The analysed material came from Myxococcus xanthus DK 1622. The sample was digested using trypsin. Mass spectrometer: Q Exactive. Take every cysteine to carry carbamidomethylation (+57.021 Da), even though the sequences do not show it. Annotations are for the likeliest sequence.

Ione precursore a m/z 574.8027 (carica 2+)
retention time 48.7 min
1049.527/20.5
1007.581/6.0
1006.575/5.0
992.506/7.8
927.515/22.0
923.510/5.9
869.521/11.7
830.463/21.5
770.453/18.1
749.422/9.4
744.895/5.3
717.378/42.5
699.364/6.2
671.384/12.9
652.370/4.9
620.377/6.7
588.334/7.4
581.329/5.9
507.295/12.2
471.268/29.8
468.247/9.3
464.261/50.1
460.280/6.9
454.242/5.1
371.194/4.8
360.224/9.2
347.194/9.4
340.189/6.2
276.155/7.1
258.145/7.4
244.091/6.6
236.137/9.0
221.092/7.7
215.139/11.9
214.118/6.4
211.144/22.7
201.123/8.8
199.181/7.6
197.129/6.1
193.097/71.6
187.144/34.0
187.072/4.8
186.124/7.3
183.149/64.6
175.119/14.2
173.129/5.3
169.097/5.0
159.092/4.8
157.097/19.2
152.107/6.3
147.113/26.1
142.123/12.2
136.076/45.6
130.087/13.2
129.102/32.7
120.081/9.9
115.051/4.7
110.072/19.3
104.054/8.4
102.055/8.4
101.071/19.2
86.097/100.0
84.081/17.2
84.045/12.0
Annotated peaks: {"84.045": "E-H2O immonium", "84.081": "K-NH3 immonium", "86.097": "L/I immonium", "102.055": "E immonium", "120.081": "F immonium", "129.102": "a_2", "130.087": "y_1-NH3", "147.113": "y_1", "157.097": "b_2", "186.124": "a_3", "214.118": "b_3", "244.091": "int. GGE", "360.224": "y_3", "468.247": "y_8++", "507.295": "y_4", "620.377": "y_5", "749.422": "y_6", "992.506": "y_9", "1049.527": "y_10"}
Call: VGGGEELFNVK
How sure: 99%
Modifications: none; Monoisotopic mass: 1147.5873 Da; Error: +3.1 ppm; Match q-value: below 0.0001; Taxon: Myxococcus xanthus
Likely co-fragmented peptide: GYPIEQLAEK [z=2] - b_2 221.092, y_2 276.155, y_3 347.194, y_4 460.280, y_5 588.334, y_6 717.378, y_7 830.463, y_8 927.515